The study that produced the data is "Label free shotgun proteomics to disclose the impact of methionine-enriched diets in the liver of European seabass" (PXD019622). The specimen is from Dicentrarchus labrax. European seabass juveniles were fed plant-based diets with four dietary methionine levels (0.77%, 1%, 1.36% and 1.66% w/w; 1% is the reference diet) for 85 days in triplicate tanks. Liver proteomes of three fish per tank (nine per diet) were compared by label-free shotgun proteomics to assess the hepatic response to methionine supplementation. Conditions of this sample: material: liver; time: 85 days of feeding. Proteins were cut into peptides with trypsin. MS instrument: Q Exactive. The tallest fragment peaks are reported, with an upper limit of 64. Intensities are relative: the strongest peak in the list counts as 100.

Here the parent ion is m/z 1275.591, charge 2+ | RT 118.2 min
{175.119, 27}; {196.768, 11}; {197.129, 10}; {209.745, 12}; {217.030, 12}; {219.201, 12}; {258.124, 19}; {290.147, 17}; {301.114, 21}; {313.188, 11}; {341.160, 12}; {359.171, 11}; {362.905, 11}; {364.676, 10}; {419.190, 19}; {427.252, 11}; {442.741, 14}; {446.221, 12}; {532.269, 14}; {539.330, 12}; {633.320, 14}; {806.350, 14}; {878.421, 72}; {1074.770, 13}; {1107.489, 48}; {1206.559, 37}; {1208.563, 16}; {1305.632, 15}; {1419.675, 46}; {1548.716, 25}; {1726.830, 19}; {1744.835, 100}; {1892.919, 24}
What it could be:
* WATANDFPVENVVNDGSTTLEDR, 0.99
Modifications: none; Chemical formula: C109H164N30O41; Intensity explained: 76%; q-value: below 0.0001; Source protein: Glucuronokinase with putative uridyl pyrophosphorylase (A0A8C4DY47); Residues: 77-99; Protein's organism: Dicentrarchus labrax; Measured neutral mass: 2549.167 Da
Assignments:
y(1): 175.119
int PV: 197.129
b(2): 258.124
y(2): 290.147
int AND: 301.114
int NVV: 313.188
b(3)-H2O: 341.160
b(3): 359.171
y(3): 419.190
y(4): 532.269
y(5): 633.320
b(7): 806.350
y(8): 878.421
y(10): 1107.489
y(11): 1206.559
y(12): 1305.632
y(13): 1419.675
y(14): 1548.716
y(16)-H2O: 1726.830
y(16): 1744.835